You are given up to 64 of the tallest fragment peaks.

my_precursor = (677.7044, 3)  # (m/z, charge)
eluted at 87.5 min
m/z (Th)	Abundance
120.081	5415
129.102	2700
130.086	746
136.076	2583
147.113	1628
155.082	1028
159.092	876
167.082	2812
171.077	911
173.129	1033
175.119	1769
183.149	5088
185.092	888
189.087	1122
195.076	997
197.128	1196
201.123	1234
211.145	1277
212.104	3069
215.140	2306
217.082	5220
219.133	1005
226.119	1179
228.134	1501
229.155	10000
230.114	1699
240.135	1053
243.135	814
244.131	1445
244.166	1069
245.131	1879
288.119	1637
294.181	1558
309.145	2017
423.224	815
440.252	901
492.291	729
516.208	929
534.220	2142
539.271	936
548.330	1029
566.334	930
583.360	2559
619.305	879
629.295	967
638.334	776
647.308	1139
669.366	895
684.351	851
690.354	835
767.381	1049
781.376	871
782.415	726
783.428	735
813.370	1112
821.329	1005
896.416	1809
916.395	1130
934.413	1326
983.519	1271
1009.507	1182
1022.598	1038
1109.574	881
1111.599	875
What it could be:
* KLNVQPITQIEEVNMFK [0.99]
Elemental formula: C91H151N23O27S; Precursor error: +2.1 ppm; Explained intensity: 22%; Backbone bonds with an ion: 8 of 16
Annotation:
immonium F	120.08
y1-H2O	129.10
b5	583.36
y7	896.42
y1	147.11
y2	294.18
y8	1009.51
y6	767.38
b9	1022.60
y4	539.27
b5-NH3	566.33
y5	638.33
y1-NH3	130.09

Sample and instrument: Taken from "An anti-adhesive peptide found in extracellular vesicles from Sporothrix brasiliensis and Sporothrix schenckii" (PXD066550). The analysed material came from Sporothrix sp. Proteolytic enzyme: trypsin. Acquired on Orbitrap Exploris 480 with HCD.